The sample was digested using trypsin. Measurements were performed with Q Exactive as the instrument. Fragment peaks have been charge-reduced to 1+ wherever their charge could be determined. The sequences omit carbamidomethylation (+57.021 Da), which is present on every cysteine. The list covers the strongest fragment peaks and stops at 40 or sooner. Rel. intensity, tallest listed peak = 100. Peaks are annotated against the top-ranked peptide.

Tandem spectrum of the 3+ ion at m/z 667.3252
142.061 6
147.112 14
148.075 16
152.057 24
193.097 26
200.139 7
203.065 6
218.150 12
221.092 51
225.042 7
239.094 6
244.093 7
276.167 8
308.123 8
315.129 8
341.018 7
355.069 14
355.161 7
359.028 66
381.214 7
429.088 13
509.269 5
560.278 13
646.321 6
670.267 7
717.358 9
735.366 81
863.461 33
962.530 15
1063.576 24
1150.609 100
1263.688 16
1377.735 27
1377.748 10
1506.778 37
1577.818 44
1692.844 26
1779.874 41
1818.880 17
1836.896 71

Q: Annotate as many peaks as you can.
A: 147.11 -> y1, 193.10 -> a2, 200.14 -> y2-H2O, 203.07 -> int(SD), 218.15 -> y2, 221.09 -> b2, 244.09 -> int(EN), 308.12 -> b3, 315.13 -> int(AEN), 355.16 -> int(PEQ), 381.21 -> y3, 509.27 -> y4, 717.36 -> y6-H2O, 735.37 -> y6, 863.46 -> y7, 962.53 -> y8, 1063.58 -> y9, 1150.61 -> y10, 1263.69 -> y11, 1377.74 -> y12, 1506.78 -> y13, 1577.82 -> y14, 1692.84 -> y15, 1779.87 -> y16, 1818.88 -> y17-H2O, 1836.90 -> y17

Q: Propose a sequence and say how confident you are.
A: YGSDAENISTVKPEQYAK
Match probability: 0.99

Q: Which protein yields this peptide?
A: 1-phosphatidylinositol-5-phosphate 4-kinase (ppk-2, Q9BL73), residues 373 to 390.

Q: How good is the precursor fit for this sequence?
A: The mass error is +0.2 ppm, as the calculated m/z is 667.3251.

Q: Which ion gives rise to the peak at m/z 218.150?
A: The signal at m/z 218.150 is annotated y2: the last 2 residues (AK), charge 1+.

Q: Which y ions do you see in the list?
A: y1, y2, y3, y4, y6, y7, y8, y9, y10, y11, y12, y13, y14, y15, y16 and y17.